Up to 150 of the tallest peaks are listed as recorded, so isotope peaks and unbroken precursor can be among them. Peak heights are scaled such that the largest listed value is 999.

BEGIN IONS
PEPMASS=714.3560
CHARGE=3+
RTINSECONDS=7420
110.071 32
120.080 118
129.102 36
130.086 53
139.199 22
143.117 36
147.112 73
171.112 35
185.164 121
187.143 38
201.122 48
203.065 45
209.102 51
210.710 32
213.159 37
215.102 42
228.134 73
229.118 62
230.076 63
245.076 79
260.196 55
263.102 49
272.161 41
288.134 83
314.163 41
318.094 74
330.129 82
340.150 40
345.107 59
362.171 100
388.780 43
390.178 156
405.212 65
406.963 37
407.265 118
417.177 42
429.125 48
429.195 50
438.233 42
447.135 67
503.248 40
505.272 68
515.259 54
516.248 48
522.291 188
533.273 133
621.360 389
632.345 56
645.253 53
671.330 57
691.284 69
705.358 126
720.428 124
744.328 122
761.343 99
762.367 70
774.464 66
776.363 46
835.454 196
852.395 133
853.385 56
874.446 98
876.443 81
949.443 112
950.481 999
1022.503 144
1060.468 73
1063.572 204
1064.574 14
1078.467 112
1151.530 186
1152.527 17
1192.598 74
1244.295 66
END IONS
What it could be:
- VQGTFVSDDEIDDVVDFIK, good
Modified residues: none
Elemental formula: C95H145N21O35
Theoretical neutral mass: 2140.0212 Da
Mass error: +11.7 ppm
Explained intensity: 57%
Backbone bonds with an ion: 13 of 18
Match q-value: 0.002
Measured neutral mass: 2140.046 Da
Annotated peaks: 950.481 = y8 | 621.360 = y5 | 1063.572 = y9 | 835.454 = y7 | 522.291 = y4 | 533.273 = b5 | 720.428 = y6 | 407.265 = y3 | 120.080 = immonium F | 1078.467 = b10 | 362.171 = int(VDF) | 330.129 = int(DDV) | 245.076 = int(DE) | 1192.598 = y10 | 318.094 = int(SDD) | 228.134 = b2 | 147.112 = y1 | 447.135 = int(SDDE) | 405.212 = int(GTFV) | 229.118 = int(ID) | 632.345 = b6 | 260.196 = y2 | 515.259 = b5-H2O | 130.086 = y1-NH3 | 429.195 = int(DDVV) | 263.102 = int(DF) | 201.122 = int(ID-CO) | 516.248 = b5-NH3 | 203.065 = int(SD) | 215.102 = int(DV) | 129.102 = y1-H2O | 1064.574 = y9 isotope

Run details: Organism(s): Staphylococcus aureus. 100 µg protein reduced (DTT), alkylated (iodoacetamide), trypsin digested, C18 cleaned; 500 ng on 50 cm PepMap C18 nanoLC, 155 min gradient; Orbitrap Fusion Lumos DDA, HCD, MS1 120k, MS2 30k. Digestion of the proteins employed trypsin. Note that the instrument was Orbitrap Fusion Lumos.